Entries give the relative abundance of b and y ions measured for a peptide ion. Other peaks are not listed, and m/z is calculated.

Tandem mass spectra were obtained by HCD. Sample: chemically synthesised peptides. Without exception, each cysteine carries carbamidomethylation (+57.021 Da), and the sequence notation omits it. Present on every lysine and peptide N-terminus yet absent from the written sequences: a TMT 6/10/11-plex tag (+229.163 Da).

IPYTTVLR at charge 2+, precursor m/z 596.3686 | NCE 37
849.483 <1.000> [y7]
343.254 <0.480> [b1]
175.119 <0.270> [y1]
805.466 <0.170> [b5]
904.534 <0.090> [b6]
704.418 <0.060> [b4]
589.367 <0.040> [y5]
603.370 <0.040> [b3]
752.430 <0.040> [y6]
1017.618 <0.040> [b7]
288.203 <0.030> [y2]
387.271 <0.020> [y3]
488.319 <0.020> [y4]
425.245 <0.010> [y7++]

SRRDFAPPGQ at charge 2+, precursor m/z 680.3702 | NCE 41
398.203 <1.000> [y4]
301.151 <0.430> [y3]
446.254 <0.140> [b5++]
147.076 <0.130> [y1]
607.336 <0.130> [b9++]
891.500 <0.100> [b5]
204.098 <0.090> [y2]
530.298 <0.090> [b7++]
887.437 <0.070> [y8]
481.772 <0.060> [b6++]
629.404 <0.060> [b3]
744.431 <0.050> [b4]
962.537 <0.050> [b6]
578.825 <0.040> [b8++]
469.241 <0.030> [y5]
317.202 <0.020> [b1]

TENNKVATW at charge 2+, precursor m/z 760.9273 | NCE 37
572.840 <1.000> [b6++]
608.359 <0.980> [b7++]
523.306 <0.910> [b5++]
658.882 <0.540> [b8++]
460.260 <0.300> [b2]
1061.594 <0.300> [y7]
331.218 <0.230> [b1]
688.346 <0.230> [b4]
574.303 <0.210> [b3]
1190.637 <0.150> [y8]
833.508 <0.140> [y5]
947.551 <0.120> [y6]
1045.604 <0.100> [b5]
205.097 <0.090> [y1]
306.145 <0.070> [y2]
1215.710 <0.040> [b7]

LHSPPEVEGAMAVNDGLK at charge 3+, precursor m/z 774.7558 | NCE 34
588.317 <1.000> [b9++]
623.835 <0.830> [b10++]
546.381 <0.490> [y3]
445.750 <0.410> [b6++]
376.276 <0.390> [y1]
567.345 <0.360> [b3]
775.451 <0.360> [y5]
495.285 <0.280> [b7++]
559.806 <0.260> [b8++]
480.313 <0.170> [b2]
874.520 <0.160> [y6]
661.408 <0.150> [y4]
689.355 <0.120> [b11++]
945.557 <0.110> [y7]
489.360 <0.080> [y2]
890.493 <0.070> [b6]
343.254 <0.060> [b1]
724.874 <0.060> [b12++]
332.703 <0.050> [b4++]
1076.597 <0.050> [y8]
1246.663 <0.050> [b10]
989.562 <0.040> [b7]
1118.604 <0.030> [b8]
574.321 <0.020> [y9++]
1175.626 <0.020> [b9]
1204.656 <0.020> [y10]
284.176 <0.010> [b3++]
381.229 <0.010> [b5++]
664.398 <0.010> [b4]
1147.634 <0.010> [y9]
1377.703 <0.010> [b11]